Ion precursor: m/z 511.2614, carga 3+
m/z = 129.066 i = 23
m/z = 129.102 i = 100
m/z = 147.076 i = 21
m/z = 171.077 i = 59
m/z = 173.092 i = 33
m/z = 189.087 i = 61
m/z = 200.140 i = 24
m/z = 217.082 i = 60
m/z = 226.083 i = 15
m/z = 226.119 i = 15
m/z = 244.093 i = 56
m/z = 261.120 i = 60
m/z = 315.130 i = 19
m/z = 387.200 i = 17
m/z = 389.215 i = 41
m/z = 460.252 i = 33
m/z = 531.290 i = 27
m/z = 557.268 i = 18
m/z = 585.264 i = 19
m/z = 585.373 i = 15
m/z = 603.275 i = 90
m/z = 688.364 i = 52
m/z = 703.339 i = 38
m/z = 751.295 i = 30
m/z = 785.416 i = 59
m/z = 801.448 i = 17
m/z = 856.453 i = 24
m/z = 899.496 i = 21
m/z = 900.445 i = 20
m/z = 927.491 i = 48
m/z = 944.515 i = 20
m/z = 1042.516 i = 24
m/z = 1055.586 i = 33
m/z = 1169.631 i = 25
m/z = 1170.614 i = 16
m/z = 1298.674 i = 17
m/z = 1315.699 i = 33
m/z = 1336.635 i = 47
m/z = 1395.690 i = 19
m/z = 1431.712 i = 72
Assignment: TDTERLIGDAAKNQ
Assignment confidence: near certain, 99%
Runners-up: nothing close
Theoretical neutral mass: 1530.7638 Da; Precursor error: -0.9 ppm; Share of listed intensity explained: 43%; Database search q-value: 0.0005; Taxon: Caenorhabditis elegans; Order not fixed by the main ion series: T1-D2, T3-R5, G8-D9
What each peak is: 147.076 y1 | 261.120 y2 | 389.215 y3 | 460.252 y4 | 531.290 y5 | 703.339 y7 | 1315.699 y12 | 217.082 b2 | 603.275 b5 | 129.066 y1-H2O | 244.093 y2-NH3 | 1298.674 y12-NH3 | 585.264 b5-H2O | 189.087 a2 | 315.130 internal GDAA | 387.200 internal TER

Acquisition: The sample analysed here came from Caenorhabditis elegans. Recorded for this sample: strain: syp-4::ha(ie29); gfp::cosa-1(meIs8); genotype: HA-tagged SYP-4, GFP-tagged COSA-1; material: meiotic nuclei from germline; time: young adult (48 hours after L1); medium: peptone-enriched nematode growth medium with E. coli OP50; treatment: bait: anti-HA antibody (SYP-4::HA); extract: anti-HA immunoprecipitation, in-gel digestion. Enzymatic digestion was performed using chymotrypsin.